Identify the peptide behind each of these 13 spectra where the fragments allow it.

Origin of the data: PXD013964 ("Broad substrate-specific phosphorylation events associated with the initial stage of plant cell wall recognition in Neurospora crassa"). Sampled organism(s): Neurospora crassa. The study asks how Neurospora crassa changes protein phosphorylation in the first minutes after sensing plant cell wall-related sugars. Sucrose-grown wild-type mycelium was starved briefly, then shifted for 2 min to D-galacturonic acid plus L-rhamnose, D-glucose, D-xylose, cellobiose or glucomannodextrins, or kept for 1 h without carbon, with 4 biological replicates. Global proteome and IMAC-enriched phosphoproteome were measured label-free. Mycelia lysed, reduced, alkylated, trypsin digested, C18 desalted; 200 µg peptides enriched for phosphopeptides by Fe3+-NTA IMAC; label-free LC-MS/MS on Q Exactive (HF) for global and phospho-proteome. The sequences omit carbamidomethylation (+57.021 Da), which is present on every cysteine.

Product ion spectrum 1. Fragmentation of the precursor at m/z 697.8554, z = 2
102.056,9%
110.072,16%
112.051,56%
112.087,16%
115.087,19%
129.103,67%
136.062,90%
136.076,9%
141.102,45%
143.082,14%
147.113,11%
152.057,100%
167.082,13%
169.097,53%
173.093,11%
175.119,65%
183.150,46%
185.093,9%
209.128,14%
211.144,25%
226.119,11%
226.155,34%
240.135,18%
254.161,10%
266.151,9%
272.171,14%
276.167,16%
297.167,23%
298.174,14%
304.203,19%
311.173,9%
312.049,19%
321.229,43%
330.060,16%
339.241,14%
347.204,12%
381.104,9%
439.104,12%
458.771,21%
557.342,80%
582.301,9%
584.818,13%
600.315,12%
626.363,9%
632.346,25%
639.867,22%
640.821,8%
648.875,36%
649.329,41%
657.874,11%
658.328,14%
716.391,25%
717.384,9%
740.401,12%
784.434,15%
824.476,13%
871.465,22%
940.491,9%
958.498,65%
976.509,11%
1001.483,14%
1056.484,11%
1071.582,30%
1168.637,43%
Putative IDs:
#1 KPLSSSAS[Phospho]PLATR | fairly high, 95%
Modified residues: phosphorylation on S8
Calculated monoisotopic mass: 1393.6966 Da
Stretches of unproven order: K1-P2, S4-S8, P9-L10
Identified fragments:
112.09	R-NH3 immonium
175.12	y1
209.13	b2-NH3
226.16	b2
276.17	y2
298.17	internal-PLS
321.23	b3-H2O
339.24	b3
347.20	y3
557.34	y5
584.82	y12-H3PO4^2
626.36	y6-H3PO4
648.88	parent-H3PO4^2
740.40	b8-H3PO4
784.43	y8-H3PO4
871.47	y9-H3PO4
958.50	y10-H3PO4
1056.48	y10
1071.58	y11-H3PO4
1168.64	y12-H3PO4

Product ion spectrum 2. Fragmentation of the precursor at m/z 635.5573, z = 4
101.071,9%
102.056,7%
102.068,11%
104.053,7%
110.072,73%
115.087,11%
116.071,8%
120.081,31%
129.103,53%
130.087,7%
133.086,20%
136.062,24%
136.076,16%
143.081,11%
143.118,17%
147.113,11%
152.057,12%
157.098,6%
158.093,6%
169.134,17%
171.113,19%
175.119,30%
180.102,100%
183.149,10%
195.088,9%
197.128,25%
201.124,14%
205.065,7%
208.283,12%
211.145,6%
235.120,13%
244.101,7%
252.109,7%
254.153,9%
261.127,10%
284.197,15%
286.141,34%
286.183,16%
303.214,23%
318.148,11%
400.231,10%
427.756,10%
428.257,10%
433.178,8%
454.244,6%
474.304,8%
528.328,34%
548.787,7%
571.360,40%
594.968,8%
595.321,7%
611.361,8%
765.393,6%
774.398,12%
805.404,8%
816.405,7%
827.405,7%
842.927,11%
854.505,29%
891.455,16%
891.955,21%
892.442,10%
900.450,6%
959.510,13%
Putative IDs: not identified

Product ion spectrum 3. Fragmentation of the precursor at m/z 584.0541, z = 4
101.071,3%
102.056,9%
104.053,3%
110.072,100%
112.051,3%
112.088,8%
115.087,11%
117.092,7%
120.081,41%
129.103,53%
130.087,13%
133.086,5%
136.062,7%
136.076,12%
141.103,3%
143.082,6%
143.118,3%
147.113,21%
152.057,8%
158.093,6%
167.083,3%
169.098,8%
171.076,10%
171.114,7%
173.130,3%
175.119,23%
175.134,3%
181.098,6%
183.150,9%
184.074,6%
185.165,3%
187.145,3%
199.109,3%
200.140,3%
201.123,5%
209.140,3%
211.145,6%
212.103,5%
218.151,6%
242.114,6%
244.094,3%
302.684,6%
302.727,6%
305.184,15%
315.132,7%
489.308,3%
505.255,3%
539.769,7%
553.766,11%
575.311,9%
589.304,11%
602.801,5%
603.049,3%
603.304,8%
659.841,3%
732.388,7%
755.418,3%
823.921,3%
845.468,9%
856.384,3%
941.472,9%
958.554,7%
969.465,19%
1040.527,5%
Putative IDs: no confident match

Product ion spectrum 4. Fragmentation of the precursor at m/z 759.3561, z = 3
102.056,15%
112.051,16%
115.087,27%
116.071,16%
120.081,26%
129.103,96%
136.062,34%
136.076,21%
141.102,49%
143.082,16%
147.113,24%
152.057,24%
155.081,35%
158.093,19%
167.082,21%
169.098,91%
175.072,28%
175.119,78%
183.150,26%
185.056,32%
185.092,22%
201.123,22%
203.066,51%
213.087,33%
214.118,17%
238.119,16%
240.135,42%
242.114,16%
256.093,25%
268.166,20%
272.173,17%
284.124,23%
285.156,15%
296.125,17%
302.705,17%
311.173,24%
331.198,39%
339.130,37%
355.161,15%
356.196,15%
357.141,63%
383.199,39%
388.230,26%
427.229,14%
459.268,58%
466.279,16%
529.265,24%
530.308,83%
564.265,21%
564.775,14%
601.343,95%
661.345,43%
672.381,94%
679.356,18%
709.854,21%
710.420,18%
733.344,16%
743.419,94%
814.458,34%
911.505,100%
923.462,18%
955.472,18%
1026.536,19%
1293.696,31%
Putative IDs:
#1 DSAT[Phospho]PDSTKPAVDPAAAAAAAAAR | medium, 80%
#2 DSATPDS[Phospho]TKPAVDPAAAAAAAAAR | very low, 10%
Localization is not certain.
Identified fragments (best match):
115.09	internal-AA-CO
141.10	internal-PA-CO
143.08	internal-AA
158.09	y1-NH3
169.10	internal-PA
175.07	a2
175.12	y1
185.06	b2-H2O
185.09	internal-PD-CO
203.07	b2
213.09	internal-PD
214.12	internal-AAA
240.14	internal-PAA
256.09	b3-H2O
268.17	internal-PAV
284.12	internal-DPA
285.16	internal-AAAA
311.17	internal-PAAA
355.16	internal-DPAA
357.14	b4-H3PO4
383.20	internal-PAVD
388.23	y4
459.27	y5
529.27	internal-PDSTK
530.31	y6
601.34	y7
672.38	y8
743.42	y9
814.46	y10
911.51	y11
1026.54	y12
1293.70	y15

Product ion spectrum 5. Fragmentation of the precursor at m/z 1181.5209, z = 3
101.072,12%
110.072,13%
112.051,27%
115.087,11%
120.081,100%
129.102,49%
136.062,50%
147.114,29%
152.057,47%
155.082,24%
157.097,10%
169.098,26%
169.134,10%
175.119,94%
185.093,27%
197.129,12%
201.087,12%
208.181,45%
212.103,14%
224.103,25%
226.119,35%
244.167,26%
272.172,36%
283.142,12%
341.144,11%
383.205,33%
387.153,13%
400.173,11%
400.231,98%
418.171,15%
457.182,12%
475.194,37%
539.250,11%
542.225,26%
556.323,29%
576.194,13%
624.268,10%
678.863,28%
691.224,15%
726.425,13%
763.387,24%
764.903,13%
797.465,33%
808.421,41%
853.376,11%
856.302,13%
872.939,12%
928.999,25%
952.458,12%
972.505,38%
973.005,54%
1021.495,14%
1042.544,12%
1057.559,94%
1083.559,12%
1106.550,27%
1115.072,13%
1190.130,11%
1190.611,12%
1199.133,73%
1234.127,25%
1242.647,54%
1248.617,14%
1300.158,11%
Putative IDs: unknown

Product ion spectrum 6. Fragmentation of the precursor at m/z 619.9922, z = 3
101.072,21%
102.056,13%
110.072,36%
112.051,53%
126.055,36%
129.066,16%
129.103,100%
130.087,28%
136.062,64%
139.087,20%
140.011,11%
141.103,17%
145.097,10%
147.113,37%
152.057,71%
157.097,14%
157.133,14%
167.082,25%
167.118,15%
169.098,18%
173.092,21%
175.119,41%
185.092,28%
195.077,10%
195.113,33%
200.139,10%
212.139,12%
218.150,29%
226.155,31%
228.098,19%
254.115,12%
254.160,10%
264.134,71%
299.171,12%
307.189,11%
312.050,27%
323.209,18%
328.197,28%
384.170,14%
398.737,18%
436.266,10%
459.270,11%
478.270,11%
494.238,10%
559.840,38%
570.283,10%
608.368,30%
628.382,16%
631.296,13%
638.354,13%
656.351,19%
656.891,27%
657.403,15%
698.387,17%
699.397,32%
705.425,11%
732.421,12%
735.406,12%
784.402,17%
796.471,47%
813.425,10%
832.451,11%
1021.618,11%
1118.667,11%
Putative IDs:
#1 SPS[Phospho]PPPPPPKPAGPTVVR | medium, 65%
#2 S[Phospho]PSPPPPPPKPAGPTVVR | very low, 30%
Localization is not certain.
Identified fragments (best match):
157.10	a2
167.08	b2-H2O
175.12	y1
185.09	b2
254.12	b3-H3PO4
323.21	internal-PPK
398.74	y8^2
559.84	y11^2
608.37	y12^2
628.38	y6
656.89	y13^2
657.40	y13^2+i
705.43	y14^2
796.47	y8
1021.62	y10
1118.67	y11

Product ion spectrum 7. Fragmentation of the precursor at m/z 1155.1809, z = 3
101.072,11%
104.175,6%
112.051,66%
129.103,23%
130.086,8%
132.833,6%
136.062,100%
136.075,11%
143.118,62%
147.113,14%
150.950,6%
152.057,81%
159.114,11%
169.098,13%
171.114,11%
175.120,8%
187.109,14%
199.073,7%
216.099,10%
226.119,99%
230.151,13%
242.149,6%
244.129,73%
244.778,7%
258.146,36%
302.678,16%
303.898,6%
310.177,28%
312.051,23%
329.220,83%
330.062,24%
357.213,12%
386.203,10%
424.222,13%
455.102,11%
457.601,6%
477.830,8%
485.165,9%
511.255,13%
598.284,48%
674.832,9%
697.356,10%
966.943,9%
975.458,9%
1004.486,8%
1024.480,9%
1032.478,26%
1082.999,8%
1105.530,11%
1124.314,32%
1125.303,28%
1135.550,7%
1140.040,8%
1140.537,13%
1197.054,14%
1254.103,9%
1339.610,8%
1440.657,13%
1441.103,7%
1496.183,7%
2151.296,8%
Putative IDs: not identified

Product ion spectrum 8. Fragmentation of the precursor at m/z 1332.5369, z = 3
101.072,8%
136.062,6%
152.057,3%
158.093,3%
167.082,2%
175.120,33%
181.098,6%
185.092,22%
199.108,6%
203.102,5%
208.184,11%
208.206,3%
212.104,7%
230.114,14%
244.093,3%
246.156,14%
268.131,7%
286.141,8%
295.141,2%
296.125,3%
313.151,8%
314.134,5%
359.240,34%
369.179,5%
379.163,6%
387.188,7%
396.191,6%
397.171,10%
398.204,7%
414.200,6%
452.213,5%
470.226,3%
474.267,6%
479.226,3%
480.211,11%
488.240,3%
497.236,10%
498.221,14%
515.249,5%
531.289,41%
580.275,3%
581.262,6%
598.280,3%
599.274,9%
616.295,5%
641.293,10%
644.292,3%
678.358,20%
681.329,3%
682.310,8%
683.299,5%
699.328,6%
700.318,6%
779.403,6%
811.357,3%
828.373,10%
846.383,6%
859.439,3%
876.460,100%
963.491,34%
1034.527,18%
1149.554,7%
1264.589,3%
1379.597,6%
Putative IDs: none found

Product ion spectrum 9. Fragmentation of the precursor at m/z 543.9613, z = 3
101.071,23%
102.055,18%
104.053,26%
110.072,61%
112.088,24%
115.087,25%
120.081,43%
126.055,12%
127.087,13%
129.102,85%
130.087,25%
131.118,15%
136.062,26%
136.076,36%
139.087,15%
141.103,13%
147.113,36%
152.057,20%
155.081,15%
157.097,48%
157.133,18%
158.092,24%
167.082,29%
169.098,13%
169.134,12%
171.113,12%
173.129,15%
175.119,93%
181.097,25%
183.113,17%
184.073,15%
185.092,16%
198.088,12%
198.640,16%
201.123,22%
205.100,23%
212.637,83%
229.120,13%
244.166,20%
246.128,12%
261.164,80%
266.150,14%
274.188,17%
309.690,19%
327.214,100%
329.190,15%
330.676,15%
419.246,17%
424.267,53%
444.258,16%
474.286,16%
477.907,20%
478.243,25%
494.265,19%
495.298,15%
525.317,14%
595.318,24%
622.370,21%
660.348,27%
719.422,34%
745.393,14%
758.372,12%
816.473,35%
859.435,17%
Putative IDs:
#1 RVAPPPPPPPPALS[Phospho]R via the M+1 peak | high, 99%
Modified residues: phosphorylation on S14
Calculated monoisotopic mass: 1627.8600 Da
Stretches of unproven order: R1-A3, P7-S14
Identified fragments:
112.09	R-NH3 immonium
120.08	b2-NH3^2
158.09	y1-NH3
175.12	y1
212.64	b4^2
261.16	b5^2
266.15	internal-APP
309.69	b6^2
327.21	b3
424.27	b4
525.32	y5-H3PO4
622.37	y6-H3PO4
719.42	y7-H3PO4
816.47	y8-H3PO4

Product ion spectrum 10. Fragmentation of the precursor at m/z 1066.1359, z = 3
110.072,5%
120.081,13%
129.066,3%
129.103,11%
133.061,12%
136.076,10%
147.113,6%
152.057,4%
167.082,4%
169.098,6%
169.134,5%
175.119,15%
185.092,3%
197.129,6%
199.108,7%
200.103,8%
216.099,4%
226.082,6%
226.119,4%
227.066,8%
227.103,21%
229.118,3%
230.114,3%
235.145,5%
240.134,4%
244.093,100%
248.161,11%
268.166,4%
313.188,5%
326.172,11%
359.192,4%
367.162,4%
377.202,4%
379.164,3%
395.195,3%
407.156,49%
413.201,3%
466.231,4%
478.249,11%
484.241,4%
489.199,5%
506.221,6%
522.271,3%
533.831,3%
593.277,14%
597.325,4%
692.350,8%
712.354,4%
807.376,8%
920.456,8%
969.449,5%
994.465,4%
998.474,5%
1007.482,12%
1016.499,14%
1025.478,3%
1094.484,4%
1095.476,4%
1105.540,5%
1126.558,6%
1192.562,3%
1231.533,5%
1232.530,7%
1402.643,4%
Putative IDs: no confident match

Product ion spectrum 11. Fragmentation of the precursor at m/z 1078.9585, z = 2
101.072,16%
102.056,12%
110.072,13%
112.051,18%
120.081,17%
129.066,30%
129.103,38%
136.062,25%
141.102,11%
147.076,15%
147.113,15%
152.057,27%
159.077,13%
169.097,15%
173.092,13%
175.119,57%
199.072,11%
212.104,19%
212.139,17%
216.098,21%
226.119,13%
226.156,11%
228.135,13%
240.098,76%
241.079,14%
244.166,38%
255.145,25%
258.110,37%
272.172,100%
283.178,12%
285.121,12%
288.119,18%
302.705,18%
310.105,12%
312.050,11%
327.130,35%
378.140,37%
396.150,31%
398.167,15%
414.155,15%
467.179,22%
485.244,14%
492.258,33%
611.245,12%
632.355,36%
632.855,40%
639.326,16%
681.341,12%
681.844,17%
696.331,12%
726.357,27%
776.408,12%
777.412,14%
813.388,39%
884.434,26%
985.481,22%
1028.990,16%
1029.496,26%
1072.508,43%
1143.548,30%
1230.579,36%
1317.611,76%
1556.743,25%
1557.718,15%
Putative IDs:
#1 EQSSAGS[Phospho]ISSASTASSFGYPR | medium, 70%
#2 EQSS[Phospho]AGSISSASTASSFGYPR | very low, 15%
#3 EQS[Phospho]SAGSISSASTASSFGYPR | very low, 10%
Localization is not certain.
Identified fragments (best match):
101.07	Q immonium
102.06	a1
120.08	F immonium
129.07	internal-AG
159.08	internal-SA
173.09	internal-TA
175.12	y1
216.10	internal-QS
240.10	b2-H2O
255.15	y2-NH3
258.11	b2
272.17	y2
327.13	b3-H2O
492.26	y4
639.33	y5
726.36	y6
813.39	y7
884.43	y8
985.48	y9
1072.51	y10
1143.55	y11
1230.58	y12
1317.61	y13
1556.74	y16-H3PO4

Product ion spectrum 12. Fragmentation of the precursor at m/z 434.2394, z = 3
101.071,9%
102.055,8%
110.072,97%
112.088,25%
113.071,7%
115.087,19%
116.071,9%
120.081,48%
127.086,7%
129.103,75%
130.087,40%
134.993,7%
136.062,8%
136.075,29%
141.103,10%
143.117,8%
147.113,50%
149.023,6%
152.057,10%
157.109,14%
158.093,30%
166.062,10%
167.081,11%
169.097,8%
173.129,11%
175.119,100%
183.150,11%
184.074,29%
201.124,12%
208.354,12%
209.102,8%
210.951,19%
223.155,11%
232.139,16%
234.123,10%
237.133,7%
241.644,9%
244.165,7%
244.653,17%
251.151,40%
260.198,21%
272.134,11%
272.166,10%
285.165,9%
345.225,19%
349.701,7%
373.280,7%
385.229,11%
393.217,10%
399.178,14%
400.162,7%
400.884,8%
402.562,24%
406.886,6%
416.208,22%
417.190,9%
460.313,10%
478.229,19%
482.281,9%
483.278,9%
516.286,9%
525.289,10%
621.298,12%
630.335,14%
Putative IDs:
#1 LHPS[Phospho]VNLSILK | high, 98%
Modified residues: phosphorylation on S4
Calculated monoisotopic mass: 1299.6952 Da
Stretches of unproven order: L1-H2, P3-L7
Identified fragments:
110.07	H immonium
129.10	y1-H2O
130.09	y1-NH3
147.11	y1
223.16	a2
251.15	b2
260.20	y2
373.28	y3
460.31	y4
630.34	b6-H3PO4

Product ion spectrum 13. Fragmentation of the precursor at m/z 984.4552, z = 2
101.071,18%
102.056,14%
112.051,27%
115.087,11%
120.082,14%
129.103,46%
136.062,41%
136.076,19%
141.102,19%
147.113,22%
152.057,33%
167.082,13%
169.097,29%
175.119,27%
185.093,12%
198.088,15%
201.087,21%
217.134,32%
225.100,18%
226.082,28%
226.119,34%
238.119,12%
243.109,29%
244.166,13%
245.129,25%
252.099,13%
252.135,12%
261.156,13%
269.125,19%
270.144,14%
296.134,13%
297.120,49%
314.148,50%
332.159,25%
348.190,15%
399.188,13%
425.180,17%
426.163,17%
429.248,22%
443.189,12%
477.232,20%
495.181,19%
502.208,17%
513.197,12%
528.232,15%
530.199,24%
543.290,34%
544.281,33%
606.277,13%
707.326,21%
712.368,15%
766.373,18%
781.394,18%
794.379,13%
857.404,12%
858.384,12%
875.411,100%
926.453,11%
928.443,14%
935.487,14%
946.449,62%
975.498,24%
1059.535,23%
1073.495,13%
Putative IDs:
#1 QNAESLS[Phospho]VIAPATEESNK | high, 98%
Modified residues: phosphorylation on S7
Calculated monoisotopic mass: 1966.8885 Da
Stretches of unproven order: Q1-N2, S5-V8, P11-A12
Identified fragments:
101.07	a1
102.06	E immonium
129.10	y1-H2O
141.10	internal-AP-CO
147.11	y1
169.10	internal-AP
201.09	internal-AE
225.10	b2-H2O
226.08	b2-NH3
243.11	b2
252.14	internal-PAT-H2O
261.16	y2
270.14	internal-PAT
296.13	b3-H2O
297.12	b3-NH3
314.15	b3
348.19	y3
399.19	internal-PATE
425.18	b4-H2O
426.16	b4-NH3
443.19	b4
477.23	y4
513.20	b5-NH3
528.23	internal-PATEE
606.28	y5
707.33	y6
857.40	y8-H2O
858.38	y8-NH3
875.41	y8
928.44	y9-H2O
946.45	y9
1059.54	y10